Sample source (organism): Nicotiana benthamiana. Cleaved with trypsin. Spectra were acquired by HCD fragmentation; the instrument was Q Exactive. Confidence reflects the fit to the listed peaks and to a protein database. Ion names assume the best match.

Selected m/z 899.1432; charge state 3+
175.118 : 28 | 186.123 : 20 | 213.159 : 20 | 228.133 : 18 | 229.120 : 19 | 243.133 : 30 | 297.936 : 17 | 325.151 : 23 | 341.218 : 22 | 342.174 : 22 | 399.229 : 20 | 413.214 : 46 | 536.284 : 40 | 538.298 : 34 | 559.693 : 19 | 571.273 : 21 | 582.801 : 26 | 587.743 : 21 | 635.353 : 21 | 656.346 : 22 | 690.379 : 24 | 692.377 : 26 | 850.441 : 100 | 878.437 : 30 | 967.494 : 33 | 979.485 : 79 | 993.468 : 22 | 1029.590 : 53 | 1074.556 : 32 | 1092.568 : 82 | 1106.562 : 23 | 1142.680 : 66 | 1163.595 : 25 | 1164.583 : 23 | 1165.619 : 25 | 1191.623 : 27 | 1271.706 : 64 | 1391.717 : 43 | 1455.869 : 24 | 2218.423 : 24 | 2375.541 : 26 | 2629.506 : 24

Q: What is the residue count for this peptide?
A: A total of 25 residues.

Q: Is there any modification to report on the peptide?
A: Modifications to report: none.

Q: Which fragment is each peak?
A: 175.118 y1 | 213.159 int. LV | 228.133 int. NL | 229.120 int. DL | 243.133 int. IE | 536.284 y4 | 538.298 b5 | 635.353 b6 | 692.377 y6 | 850.441 y8 | 878.437 b8 | 979.485 y9 | 993.468 b9 | 1074.556 y10-18 | 1092.568 y10 | 1106.562 b10 | 1163.595 b11 | 1191.623 y11 | 1391.717 b13

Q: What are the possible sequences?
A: NPVNLPWGDLGIDLVIEGTGVFVDR
Reliability: 0.99

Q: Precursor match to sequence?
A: +2.2 ppm, based on a calculated m/z of 899.1412.

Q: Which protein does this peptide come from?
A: Glyceraldehyde-3-phosphate dehydrogenase A, chloroplastic (GAPA, P09043, Nicotiana tabacum), residues 137 to 161 (other genes whose proteins hold it: 3).

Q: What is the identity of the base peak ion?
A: m/z 850.441 represents y8, namely the last 8 residues (GTGVFVDR), charge 1+.

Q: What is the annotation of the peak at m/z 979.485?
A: That's y9 at m/z 979.485, in other words the last 9 residues (EGTGVFVDR), charge 1+.